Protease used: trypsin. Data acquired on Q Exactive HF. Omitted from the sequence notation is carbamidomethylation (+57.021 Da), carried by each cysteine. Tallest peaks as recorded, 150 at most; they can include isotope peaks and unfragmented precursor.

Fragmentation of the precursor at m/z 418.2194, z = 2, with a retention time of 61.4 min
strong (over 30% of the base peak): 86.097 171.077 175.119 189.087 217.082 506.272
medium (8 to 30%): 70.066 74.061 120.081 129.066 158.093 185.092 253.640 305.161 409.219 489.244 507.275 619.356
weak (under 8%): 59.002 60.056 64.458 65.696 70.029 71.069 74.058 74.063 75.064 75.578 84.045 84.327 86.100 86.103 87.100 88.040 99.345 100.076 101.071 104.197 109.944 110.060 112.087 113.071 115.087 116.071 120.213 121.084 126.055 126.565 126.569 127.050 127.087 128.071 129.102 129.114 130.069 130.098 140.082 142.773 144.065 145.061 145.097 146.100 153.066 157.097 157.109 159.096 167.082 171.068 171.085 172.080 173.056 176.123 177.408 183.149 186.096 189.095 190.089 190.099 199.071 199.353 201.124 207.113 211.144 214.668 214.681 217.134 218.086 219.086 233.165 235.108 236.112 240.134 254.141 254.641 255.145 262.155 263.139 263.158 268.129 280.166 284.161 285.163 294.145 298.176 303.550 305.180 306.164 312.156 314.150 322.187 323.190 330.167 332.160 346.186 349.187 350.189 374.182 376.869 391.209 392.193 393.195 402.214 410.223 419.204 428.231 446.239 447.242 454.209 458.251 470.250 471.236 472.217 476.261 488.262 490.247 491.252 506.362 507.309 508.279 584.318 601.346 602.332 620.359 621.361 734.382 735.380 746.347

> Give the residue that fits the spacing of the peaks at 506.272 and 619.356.
The step is 113.084; leucine or isoleucine (L/I) has residue mass 113.084 and matches it.

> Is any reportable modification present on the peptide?
Modifications to report: none.

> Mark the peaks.
175.119 is y1+, 322.187 is y2+, 409.219 is y3+, 506.272 is y4+, 253.640 is y4++, 619.356 is y5+, 734.382 is y6+, 217.082 is b2+, 330.167 is b3+, 157.109 is y1-H2O+, 158.093 is y1-NH3+, 305.161 is y2-NH3+, 391.209 is y3-H2O+, 392.193 is y3-NH3+, 488.262 is y4-H2O+, 489.244 is y4-NH3+, 601.346 is y5-H2O+, 602.332 is y5-NH3+, 199.071 is b2-H2O+, 312.156 is b3-H2O+, 74.061 is a1+, 189.087 is a2+, 157.097 is internal PS-CO, 167.082 is internal PS-H2O, 183.149 is internal LP-CO, 185.092 is internal PS, 207.113 is internal SF-CO, 211.144 is internal LP, 235.108 is internal SF, 280.166 is internal LPS-H2O, 298.176 is internal LPS, 314.150 is internal PSF-H2O, 332.160 is internal PSF, 70.066 is immonium P, 86.097 is immonium L/I, 88.040 is immonium D, 112.087 is immonium R-NH3, 120.081 is immonium F, 129.114 is immonium R, 71.069 is immonium P M+1, 75.064 is a1+ M+1, 87.100 is immonium L/I M+1, 121.084 is immonium F M+1, 159.096 is y1-NH3+ M+1, 176.123 is y1+ M+1, 186.096 is internal PS M+1, 190.089 is a2+ M+1, 218.086 is b2+ M+1, 236.112 is internal SF M+1, 254.141 is y4++ M+1, 254.641 is y4++ M+2, 306.164 is y2-NH3+ M+1, 323.190 is y2+ M+1, 393.195 is y3-NH3+ M+1, 410.223 is y3+ M+1, 490.247 is y4-NH3+ M+1, 491.252 is y4-NH3+ M+2, 507.275 is y4+ M+1, 508.279 is y4+ M+2, 620.359 is y5+ M+1, 621.361 is y5+ M+2, 735.380 is y6+ M+1

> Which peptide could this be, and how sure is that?
TDLPSFR
ID confidence: firm
Competing matches: none found